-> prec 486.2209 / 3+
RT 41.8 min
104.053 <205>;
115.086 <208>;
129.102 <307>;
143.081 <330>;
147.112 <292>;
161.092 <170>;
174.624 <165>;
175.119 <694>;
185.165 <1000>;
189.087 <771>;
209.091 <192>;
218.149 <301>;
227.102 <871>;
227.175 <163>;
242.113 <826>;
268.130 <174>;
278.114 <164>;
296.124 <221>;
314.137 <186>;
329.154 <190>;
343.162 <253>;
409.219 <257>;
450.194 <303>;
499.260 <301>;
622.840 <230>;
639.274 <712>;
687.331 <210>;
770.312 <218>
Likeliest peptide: RGDIGSTMDDYAR
Reliability: almost certain, 99%
Other contenders: nothing close
Mods: none
Chemical formula: C58H93N19O23S
Intensity explained: 31%
Observed mass: 1455.641 Da
Residues whose order the peaks leave open: R1-D3, I4-G5, S6-T7, Y11-A12
Peak labels:
| m/z | ion |
|---|---|
| 175.119 | y1 |
| 409.219 | y3 |
| 639.274 | y5 |
| 770.312 | y6 |
| 329.154 | b3 |
| 499.260 | b5 |
| 687.331 | b7 |
| 343.162 | int. GDIG |
| 104.053 | immonium M |

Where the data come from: The origin of the sample is Microbacterium sp. Experimental condition: strain: Viu2A. Digest: trypsin. Instrument | Q Exactive HF.